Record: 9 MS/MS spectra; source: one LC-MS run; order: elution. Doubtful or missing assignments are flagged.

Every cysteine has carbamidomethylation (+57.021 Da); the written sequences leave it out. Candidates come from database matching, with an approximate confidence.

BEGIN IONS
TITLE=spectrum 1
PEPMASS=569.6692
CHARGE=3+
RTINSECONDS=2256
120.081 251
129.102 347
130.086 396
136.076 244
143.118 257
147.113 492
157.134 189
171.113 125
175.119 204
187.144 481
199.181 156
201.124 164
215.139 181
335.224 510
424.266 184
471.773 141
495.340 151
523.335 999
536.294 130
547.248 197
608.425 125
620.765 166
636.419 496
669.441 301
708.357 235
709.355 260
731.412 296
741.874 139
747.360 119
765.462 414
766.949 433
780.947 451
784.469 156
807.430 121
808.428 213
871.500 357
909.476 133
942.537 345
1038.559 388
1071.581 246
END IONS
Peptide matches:
1. [+26.0157]-RLGAVIEASDVRPAVK (prob. 0.80)
2. anything else (prob. 0.20)
Matched peaks: [(147.113, "y1+"), (669.441, "y6+"), (335.224, "y6++"), (784.469, "y7+"), (871.500, "y8+"), (942.537, "y9+"), (471.773, "y9++"), (1071.581, "y10+"), (536.294, "y10++"), (424.266, "b4+"), (523.335, "b5+"), (636.419, "b6+"), (765.462, "b7+"), (1038.559, "b10+"), (731.412, "b14++"), (780.947, "b15++"), (129.102, "y1-H2O+"), (130.086, "y1-NH3+"), (495.340, "a5+"), (608.425, "a6+"), (143.118, "int LG-CO"), (171.113, "int LG")]

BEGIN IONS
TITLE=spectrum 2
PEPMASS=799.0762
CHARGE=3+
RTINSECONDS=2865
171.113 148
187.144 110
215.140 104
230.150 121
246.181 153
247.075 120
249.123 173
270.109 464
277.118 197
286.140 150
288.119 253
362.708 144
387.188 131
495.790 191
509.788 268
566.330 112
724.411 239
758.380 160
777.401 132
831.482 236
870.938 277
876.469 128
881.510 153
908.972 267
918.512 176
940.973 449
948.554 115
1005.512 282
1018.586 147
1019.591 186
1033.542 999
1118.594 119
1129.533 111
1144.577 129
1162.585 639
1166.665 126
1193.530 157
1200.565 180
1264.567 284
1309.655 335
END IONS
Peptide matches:
1. GIDTKPLVGHLAAW[+31.9898]NYFM[+15.9949]SVK (prob. 0.35)
2. anything else (prob. 0.65)
Matched peaks: [(246.181, "y2+"), (1193.530, "y9+"), (1264.567, "y10+"), (940.973, "y16++"), (171.113, "b2+"), (286.140, "b3+"), (387.188, "b4+"), (881.510, "b9+"), (509.788, "b10++"), (566.330, "b11++"), (1129.533, "y9-CH4SO+"), (1200.565, "y10-CH4SO+"), (908.972, "y16-CH4SO++")]

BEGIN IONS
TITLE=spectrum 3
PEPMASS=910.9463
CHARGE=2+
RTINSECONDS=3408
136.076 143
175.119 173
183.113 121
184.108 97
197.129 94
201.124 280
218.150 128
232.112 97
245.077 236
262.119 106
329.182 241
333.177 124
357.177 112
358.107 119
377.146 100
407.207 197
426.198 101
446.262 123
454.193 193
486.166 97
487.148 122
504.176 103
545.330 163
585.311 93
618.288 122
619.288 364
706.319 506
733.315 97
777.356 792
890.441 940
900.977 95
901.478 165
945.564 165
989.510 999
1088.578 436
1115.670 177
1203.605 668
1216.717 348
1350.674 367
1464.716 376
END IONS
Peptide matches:
1. AGN[+0.9840]LNFDVVIASPDTMR (prob. 0.95)
Error: +0.3 ppm
Explained intensity: 68%
Matched peaks: [(175.119, "y1+"), (407.207, "y3+"), (619.288, "y5+"), (706.319, "y6+"), (777.356, "y7+"), (890.441, "y8+"), (989.510, "y9+"), (1088.578, "y10+"), (1203.605, "y11+"), (1350.674, "y12+"), (1464.716, "y13+"), (357.177, "b4+"), (618.288, "b6+"), (733.315, "b7+"), (454.193, "b5-NH3+"), (329.182, "a4+"), (262.119, "int NF"), (377.146, "int NFD")]

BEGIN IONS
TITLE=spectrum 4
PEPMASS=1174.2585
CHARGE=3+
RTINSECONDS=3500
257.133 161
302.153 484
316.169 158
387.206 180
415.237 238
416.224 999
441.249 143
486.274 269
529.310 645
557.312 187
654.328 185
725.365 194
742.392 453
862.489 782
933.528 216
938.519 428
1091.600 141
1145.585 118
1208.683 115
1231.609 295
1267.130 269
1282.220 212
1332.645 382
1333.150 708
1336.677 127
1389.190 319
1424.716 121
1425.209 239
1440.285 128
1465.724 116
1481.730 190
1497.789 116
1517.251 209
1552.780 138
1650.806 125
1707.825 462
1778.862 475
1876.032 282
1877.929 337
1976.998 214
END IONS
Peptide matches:
1. AVMLAANAIMAGDAEIVVAGGQENMSAAPHVLPGSR via the M+2 peak (prob. 0.99)
Explained intensity: 86%
Matched peaks: [(416.224, "y4+"), (529.310, "y5+"), (862.489, "y8+"), (933.528, "y9+"), (1091.600, "y11+"), (1336.677, "y13+"), (1465.724, "y14+"), (1650.806, "y16+"), (1707.825, "y17+"), (1778.862, "y18+"), (1877.929, "y19+"), (1976.998, "y20+"), (1145.585, "y23++"), (1231.609, "y25++"), (1267.130, "y26++"), (1332.645, "y27++"), (1389.190, "y28++"), (1424.716, "y29++"), (1481.730, "y30++"), (1517.251, "y31++"), (1552.780, "y32++"), (302.153, "b3+"), (415.237, "b4+"), (486.274, "b5+"), (557.312, "b6+"), (742.392, "b8+"), (654.328, "b7-NH3+"), (725.365, "b8-NH3+"), (316.169, "int MLA"), (387.206, "int MLAA"), (1333.150, "y27++ isotope"), (1425.209, "y29++ isotope")]

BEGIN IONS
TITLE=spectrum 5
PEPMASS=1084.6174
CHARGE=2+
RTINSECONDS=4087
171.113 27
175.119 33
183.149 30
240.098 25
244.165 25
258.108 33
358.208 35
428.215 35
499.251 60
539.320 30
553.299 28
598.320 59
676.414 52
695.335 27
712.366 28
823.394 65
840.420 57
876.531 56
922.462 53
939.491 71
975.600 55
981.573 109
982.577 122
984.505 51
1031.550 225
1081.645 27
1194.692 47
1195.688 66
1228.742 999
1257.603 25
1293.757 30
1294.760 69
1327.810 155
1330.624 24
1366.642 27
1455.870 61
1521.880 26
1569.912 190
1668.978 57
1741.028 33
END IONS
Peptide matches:
1. GLEQAVNQVPGVVTVGLFALR via the M+1 peak (prob. 0.99)
Explained intensity: 68%
Matched peaks: [(175.119, "y1+"), (676.414, "y6+"), (876.531, "y8+"), (975.600, "y9+"), (1228.742, "y12+"), (1327.810, "y13+"), (1455.870, "y14+"), (1569.912, "y15+"), (1668.978, "y16+"), (171.113, "b2+"), (428.215, "b4+"), (499.251, "b5+"), (598.320, "b6+"), (712.366, "b7+"), (840.420, "b8+"), (939.491, "b9+"), (695.335, "b7-NH3+"), (823.394, "b8-NH3+"), (922.462, "b9-NH3+"), (240.098, "int EQ-H2O"), (258.108, "int EQ")]

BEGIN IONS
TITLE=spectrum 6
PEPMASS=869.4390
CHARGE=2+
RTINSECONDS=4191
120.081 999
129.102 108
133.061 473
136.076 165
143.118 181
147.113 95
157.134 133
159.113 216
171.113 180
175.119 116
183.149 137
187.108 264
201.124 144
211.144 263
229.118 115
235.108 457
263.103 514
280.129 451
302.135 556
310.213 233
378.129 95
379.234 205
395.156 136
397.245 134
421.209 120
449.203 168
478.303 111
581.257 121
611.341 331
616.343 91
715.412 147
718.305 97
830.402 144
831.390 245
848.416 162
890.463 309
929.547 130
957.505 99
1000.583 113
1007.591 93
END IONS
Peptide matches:
1. GILDYNTAPLVSVDFN (prob. 0.90)
Error: +0.8 ppm
Explained intensity: 76%
Termini: one end was not made by the enzyme
Matched peaks: [(133.061, "y1+"), (280.129, "y2+"), (395.156, "y3+"), (581.257, "y5+"), (890.463, "y8+"), (171.113, "b2+"), (848.416, "b8+"), (263.103, "y2-NH3+"), (378.129, "y3-NH3+"), (830.402, "b8-H2O+"), (831.390, "b8-NH3+"), (143.118, "a2+"), (159.113, "int VS-CO"), (183.149, "int PL-CO"), (187.108, "int VS"), (201.124, "int LD-CO"), (211.144, "int PL"), (229.118, "int LD"), (302.135, "int SVD"), (310.213, "int PLV"), (397.245, "int PLVS"), (449.203, "int SVDF"), (611.341, "int PLVSVD"), (120.081, "immonium F"), (136.076, "immonium Y")]

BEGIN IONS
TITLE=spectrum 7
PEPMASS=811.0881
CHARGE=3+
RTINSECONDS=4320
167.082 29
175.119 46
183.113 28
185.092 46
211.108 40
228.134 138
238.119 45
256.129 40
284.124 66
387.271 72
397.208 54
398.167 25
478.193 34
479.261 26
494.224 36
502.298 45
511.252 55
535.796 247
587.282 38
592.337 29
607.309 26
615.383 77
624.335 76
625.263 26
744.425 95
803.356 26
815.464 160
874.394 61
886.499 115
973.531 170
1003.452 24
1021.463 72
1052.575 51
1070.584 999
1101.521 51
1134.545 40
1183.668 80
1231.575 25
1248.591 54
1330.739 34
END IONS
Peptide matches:
1. INPDALW[+3.9949]TDAFLPSAAELDVLR (prob. 0.85)
2. anything else (prob. 0.15)
Error: -0.3 ppm
Explained intensity: 90%
Matched peaks: [(175.119, "y1+"), (387.271, "y3+"), (502.298, "y4+"), (615.383, "y5+"), (744.425, "y6+"), (815.464, "y7+"), (886.499, "y8+"), (973.531, "y9+"), (1070.584, "y10+"), (535.796, "y10++"), (1183.668, "y11+"), (592.337, "y11++"), (1330.739, "y12+"), (228.134, "b2+"), (511.252, "b5+"), (624.335, "b6+"), (1101.521, "b10+"), (1248.591, "b11+"), (1052.575, "y10-H2O+"), (211.108, "b2-NH3+"), (494.224, "b5-NH3+"), (607.309, "b6-NH3+"), (167.082, "int PS-H2O"), (185.092, "int PS"), (238.119, "int PSA-H2O"), (256.129, "int PSA"), (284.124, "int PDA"), (397.208, "int PDAL"), (398.167, "int NPDA"), (478.193, "int W[+3.9949]TDA"), (587.282, "int PDALW[+3.9949]")]

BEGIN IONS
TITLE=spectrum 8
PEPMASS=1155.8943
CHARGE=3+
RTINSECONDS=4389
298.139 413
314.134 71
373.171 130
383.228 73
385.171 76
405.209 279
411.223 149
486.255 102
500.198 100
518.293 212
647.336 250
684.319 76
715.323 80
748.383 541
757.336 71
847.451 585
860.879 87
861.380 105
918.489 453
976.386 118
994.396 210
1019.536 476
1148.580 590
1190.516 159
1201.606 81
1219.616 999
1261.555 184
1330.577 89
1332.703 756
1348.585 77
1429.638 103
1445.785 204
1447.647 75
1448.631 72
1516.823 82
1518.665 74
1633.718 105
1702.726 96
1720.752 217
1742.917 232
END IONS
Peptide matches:
1. TVGDISCTCPVASVADSPEAIIAETAVTEITER via the M+3 peak (prob. 0.99)
Explained intensity: 92%
Matched peaks: [(405.209, "y3+"), (518.293, "y4+"), (647.336, "y5+"), (748.383, "y6+"), (847.451, "y7+"), (918.489, "y8+"), (1019.536, "y9+"), (1148.580, "y10+"), (1219.616, "y11+"), (1332.703, "y12+"), (1445.785, "y13+"), (1516.823, "y14+"), (1742.917, "y16+"), (373.171, "b4+"), (486.255, "b5+"), (994.396, "b9+"), (1190.516, "b11+"), (1261.555, "b12+"), (1348.585, "b13+"), (1447.647, "b14+"), (1633.718, "b16+"), (1720.752, "b17+"), (1201.606, "y11-H2O+"), (976.386, "b9-H2O+"), (1330.577, "b13-H2O+"), (1429.638, "b14-H2O+"), (1702.726, "b17-H2O+"), (298.139, "int PEA"), (314.134, "int SPE"), (385.171, "int SPEA"), (411.223, "int PEAI")]

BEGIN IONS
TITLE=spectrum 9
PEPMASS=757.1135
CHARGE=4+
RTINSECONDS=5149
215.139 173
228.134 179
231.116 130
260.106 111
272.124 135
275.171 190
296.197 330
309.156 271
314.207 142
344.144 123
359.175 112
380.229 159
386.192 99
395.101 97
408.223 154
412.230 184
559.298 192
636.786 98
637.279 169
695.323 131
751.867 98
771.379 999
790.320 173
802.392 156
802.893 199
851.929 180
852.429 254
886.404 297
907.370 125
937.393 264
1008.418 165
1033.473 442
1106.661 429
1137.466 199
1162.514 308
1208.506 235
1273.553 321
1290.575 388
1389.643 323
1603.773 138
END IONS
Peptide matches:
1. VMGAMQDGFAEAIVTLVQEFDPDFHAGK via the M+2 peak (prob. 0.99)
Explained intensity: 85%
Matched peaks: [(275.171, "y3+"), (412.230, "y4+"), (559.298, "y5+"), (771.379, "y7+"), (386.192, "y7++"), (886.404, "y8+"), (1033.473, "y9+"), (1162.514, "y10+"), (1290.575, "y11+"), (1389.643, "y12+"), (695.323, "y12++"), (751.867, "y13++"), (1603.773, "y14+"), (802.392, "y14++"), (851.929, "y15++"), (231.116, "b2+"), (359.175, "b4+"), (790.320, "b8+"), (937.393, "b9+"), (1008.418, "b10+"), (1137.466, "b11+"), (1208.506, "b12+"), (1273.553, "y11-NH3+"), (636.786, "y11-H2O++"), (637.279, "y11-NH3++"), (215.139, "int TL"), (228.134, "int VQ"), (260.106, "int MQ"), (272.124, "int AEA"), (296.197, "int IVT-H2O"), (314.207, "int IVT"), (802.893, "y14++ isotope"), (852.429, "y15++ isotope")]

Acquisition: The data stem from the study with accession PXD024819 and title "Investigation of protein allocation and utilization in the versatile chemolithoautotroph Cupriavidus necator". The sample is from Cupriavidus necator H16. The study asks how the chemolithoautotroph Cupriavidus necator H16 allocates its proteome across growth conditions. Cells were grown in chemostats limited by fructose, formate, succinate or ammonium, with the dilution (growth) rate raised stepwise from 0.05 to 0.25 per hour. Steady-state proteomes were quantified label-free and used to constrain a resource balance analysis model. Recorded for this sample: strain: H16 (DSM 428); genome: GCA_000009285.2; material: whole cells; setting: chemostat steady state; medium: minimal medium, ammonium limitation (fructose carbon source); dilution rate: 0.25 per hour. Cleaved with trypsin. The fragmentation method was HCD, and the measurements were made on Q Exactive HF.